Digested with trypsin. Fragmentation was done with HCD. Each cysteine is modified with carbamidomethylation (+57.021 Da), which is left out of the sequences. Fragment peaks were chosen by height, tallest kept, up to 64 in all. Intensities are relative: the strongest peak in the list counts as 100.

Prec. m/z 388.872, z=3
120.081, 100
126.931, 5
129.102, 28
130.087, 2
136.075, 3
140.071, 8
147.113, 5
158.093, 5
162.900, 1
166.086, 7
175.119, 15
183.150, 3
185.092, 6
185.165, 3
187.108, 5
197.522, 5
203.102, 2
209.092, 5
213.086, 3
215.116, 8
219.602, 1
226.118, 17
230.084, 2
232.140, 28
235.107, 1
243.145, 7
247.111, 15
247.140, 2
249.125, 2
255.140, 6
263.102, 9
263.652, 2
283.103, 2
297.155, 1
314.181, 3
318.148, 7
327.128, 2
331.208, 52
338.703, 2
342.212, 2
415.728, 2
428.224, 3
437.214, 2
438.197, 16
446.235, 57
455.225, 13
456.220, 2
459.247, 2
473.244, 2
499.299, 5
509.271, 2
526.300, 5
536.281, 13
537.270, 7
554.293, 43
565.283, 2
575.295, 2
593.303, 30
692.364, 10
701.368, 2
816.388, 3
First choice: ETNKVFDVGR
Probability correct: 99%
Modifications: none; Chemical formula: C50H81N15O17; Theoretical neutral mass: 1163.5935 Da; Share of listed intensity explained: 67%; Cleavages seen: 6 of 9; Precursor neutral mass: 1163.594 Da
Peak identities:
120.081, 100 = imm(F)
126.931, 5 = none
129.102, 28 = none
130.087, 2 = none
136.075, 3 = none
140.071, 8 = none
147.113, 5 = none
158.093, 5 = y1-NH3+
162.900, 1 = none
166.086, 7 = none
175.119, 15 = y1+
183.150, 3 = none
185.092, 6 = none
185.165, 3 = none
187.108, 5 = none
197.522, 5 = none
203.102, 2 = a2+
209.092, 5 = none
213.086, 3 = b2-H2O+
215.116, 8 = y2-NH3+
219.602, 1 = none
226.118, 17 = none
230.084, 2 = none
232.140, 28 = y2+
235.107, 1 = internal FD-CO
243.145, 7 = internal NK
247.111, 15 = none
247.140, 2 = none
249.125, 2 = none
255.140, 6 = none
263.102, 9 = internal FD
263.652, 2 = none
283.103, 2 = none
297.155, 1 = y5++
314.181, 3 = y3-NH3+
318.148, 7 = none
327.128, 2 = b3-H2O+
331.208, 52 = y3+
338.703, 2 = none
342.212, 2 = internal NKV
415.728, 2 = none
428.224, 3 = y4-H2O+
437.214, 2 = none
438.197, 16 = none
446.235, 57 = y4+
455.225, 13 = b4-H2O+
456.220, 2 = none
459.247, 2 = y8-NH3++
473.244, 2 = none
499.299, 5 = none
509.271, 2 = y9-H2O++
526.300, 5 = none
536.281, 13 = none
537.270, 7 = none
554.293, 43 = b5-H2O+
565.283, 2 = none
575.295, 2 = y5-H2O+
593.303, 30 = y5+
692.364, 10 = y6+
701.368, 2 = none
816.388, 3 = b7-H2O+